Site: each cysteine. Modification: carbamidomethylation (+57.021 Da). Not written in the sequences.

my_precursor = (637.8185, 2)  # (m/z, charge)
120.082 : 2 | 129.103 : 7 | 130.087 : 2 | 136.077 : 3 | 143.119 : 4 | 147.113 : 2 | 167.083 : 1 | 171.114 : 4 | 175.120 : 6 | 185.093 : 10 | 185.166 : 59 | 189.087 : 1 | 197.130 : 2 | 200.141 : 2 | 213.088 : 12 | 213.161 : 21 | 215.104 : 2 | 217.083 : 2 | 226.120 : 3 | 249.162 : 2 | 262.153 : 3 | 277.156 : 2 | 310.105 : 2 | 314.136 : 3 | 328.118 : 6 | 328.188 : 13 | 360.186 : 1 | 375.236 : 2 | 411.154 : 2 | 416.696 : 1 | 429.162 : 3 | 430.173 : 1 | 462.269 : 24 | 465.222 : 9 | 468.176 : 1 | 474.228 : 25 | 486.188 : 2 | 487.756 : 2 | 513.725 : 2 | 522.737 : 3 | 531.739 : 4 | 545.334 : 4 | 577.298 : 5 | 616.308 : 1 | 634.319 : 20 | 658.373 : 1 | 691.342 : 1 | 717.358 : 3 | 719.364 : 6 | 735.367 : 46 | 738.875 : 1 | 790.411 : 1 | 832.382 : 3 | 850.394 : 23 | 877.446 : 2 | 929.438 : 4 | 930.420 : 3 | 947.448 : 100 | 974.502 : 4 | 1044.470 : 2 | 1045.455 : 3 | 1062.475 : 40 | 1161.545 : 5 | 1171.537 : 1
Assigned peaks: y1 = 175.120, internal DP-28 = 185.093, a2 = 185.166, internal DT-28 = 189.087, internal DP = 213.088, b2 = 213.161, internal VD = 215.104, internal DT = 217.083, y2 = 262.153, internal PDT = 314.136, internal DPD = 328.118, b3 = 328.188, y3 = 375.236, y8-18^2+ = 416.696, internal DPDT = 429.162, y4 = 462.269, y9-18^2+ = 465.222, y9^2+ = 474.228, internal PDTGD = 486.188, y10-18^2+ = 522.737, y10^2+ = 531.739, y5 = 577.298, y6-18 = 616.308, y6 = 634.319, y7-18 = 717.358, y7 = 735.367, y8-18 = 832.382, y8 = 850.394, y9-18 = 929.438, y9-17 = 930.420, y9 = 947.448, y10-18 = 1044.470, y10-17 = 1045.455, y10 = 1062.475, y11 = 1161.545
First choice: IVDPDTGDSLSR
Match confidence: 0.99
PTMs: none
Elemental formula: C52H87N15O22
Precursor mass error: +5.8 ppm
Matched intensity: 87%
Order not shown by the fragments: none

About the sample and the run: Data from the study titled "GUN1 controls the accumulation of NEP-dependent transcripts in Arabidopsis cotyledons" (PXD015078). Derived from Arabidopsis thaliana. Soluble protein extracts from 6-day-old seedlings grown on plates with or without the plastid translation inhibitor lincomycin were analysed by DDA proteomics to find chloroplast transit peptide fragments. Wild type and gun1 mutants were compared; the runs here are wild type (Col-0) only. Sample details: strain: Col-0; genotype: wild type; material: seedlings (cotyledons); treatment: lincomycin; time: 6 days after sowing; extract: soluble protein fraction. The digest was prepared with trypsin. Source instrument: Q Exactive.